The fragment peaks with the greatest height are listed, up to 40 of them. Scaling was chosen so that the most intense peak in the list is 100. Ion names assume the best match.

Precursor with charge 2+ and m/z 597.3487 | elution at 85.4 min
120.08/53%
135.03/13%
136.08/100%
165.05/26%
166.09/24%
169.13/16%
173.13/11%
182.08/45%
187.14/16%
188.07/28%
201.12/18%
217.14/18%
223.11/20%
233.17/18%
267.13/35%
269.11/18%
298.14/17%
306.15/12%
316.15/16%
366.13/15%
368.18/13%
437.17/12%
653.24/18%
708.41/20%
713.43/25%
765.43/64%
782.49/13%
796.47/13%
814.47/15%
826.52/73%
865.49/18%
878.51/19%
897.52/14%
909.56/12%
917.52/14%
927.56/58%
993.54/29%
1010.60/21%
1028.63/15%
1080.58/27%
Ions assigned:
- 826.52: b7
- 927.56: b8
- 120.08: immonium F
- 267.13: y2
- 713.43: b6
- 166.09: y1
- 1010.60: b9-18
- 187.14: a2
- 368.18: y3
- 909.56: b8-18
Rank 1: ITLRQTITTF
Certainty: 0.90
Runners-up: none
Mods: none
Theoretical neutral mass: 1192.6816 Da
Cleavages seen: 4 of 9
Order taken from the database: I1-T6

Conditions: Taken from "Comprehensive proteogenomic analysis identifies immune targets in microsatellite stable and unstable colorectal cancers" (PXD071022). Organism(s): Homo sapiens. Experimental condition: material: primary tumor tissue (colon); clinical group: colorectal adenocarcinoma; extract: HLA class I peptides (W6/32 immunoprecipitation). Digestion: none; peptides measured without protease treatment. The mass spectrometer was Orbitrap Ascend.